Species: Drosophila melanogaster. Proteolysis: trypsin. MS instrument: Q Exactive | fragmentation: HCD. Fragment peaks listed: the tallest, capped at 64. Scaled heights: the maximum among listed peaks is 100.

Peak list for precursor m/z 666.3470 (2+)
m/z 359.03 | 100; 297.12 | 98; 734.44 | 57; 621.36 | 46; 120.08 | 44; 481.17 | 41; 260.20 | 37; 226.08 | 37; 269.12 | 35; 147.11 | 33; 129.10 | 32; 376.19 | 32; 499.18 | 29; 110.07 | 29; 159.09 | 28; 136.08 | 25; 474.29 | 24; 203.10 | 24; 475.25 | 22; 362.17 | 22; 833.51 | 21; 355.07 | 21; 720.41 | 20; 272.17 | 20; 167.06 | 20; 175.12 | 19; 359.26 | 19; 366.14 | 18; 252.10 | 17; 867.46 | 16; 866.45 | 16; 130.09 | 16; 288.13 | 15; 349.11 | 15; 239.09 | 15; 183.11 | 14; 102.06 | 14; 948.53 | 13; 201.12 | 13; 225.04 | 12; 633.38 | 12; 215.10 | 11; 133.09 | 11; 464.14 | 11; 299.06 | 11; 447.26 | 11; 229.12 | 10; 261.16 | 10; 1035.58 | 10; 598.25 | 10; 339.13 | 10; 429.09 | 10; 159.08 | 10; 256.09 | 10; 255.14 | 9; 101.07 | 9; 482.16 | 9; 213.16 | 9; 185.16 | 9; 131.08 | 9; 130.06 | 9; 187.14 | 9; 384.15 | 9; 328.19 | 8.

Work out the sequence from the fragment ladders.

The precursor m/z of 666.3470 at charge 2+ translates to a neutral mass of 1330.679 Da.

y series | from C-terminus | start H2O + H+ (19.018):
y1 147.11: +128.09 = K
y2 260.20: +113.09 = L/I
y3 359.26: +99.06 = V
y4 474.29: +115.03 = D
y5 621.36: +147.07 = F
y6 734.44: +113.08 = L/I
y7 833.51: +99.07 = V
y8 948.53: +115.02 = D
y9 1035.58: +87.05 = S
The last y ion falls 296.11 short of MH+, which corresponds to a stretch that the mass alone does not identify

Reading the b ions from the N-terminus, with a proton (1.007) as the start:
b(n) 226.08: +225.07 = a stretch that the mass alone does not identify
b(n) 297.12: +71.04 = A
b(n) 384.15: +87.03 = S
b(n) 499.18: +115.03 = D
b(n) 598.25: +99.07 = V

That gives [225.07 Da]ASDVLFDVLK; these steps do not settle the rest. Read L as L or I.

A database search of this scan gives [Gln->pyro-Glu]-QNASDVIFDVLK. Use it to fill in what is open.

Gap 225.07 -> [Gln->pyro-Glu]-QN (225.075)
Whole peptide: calculated 1330.677 Da, measured 1330.679.

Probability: 0.99
Fragment matches: {"b3": 297.12, "y6": 734.44, "y5": 621.36, "F immonium": 120.08, "b5-H2O": 481.17, "y2": 260.20, "b2": 226.08, "a3": 269.12, "y1": 147.11, "y1-H2O": 129.10, "int IFD": 376.19, "b5": 499.18, "y4": 474.29, "int FDV": 362.17, "y7": 833.51, "y3": 359.26, "b4-H2O": 366.14, "y1-NH3": 130.09, "y8": 948.53, "int DV": 215.10, "int IF": 261.16, "y9": 1035.58, "b6": 598.25, "int AS": 159.08, "Q immonium": 101.07, "int VI": 213.16, "int VI-CO": 185.16, "int AS-CO": 131.08, "b4": 384.15, "int DVI": 328.19}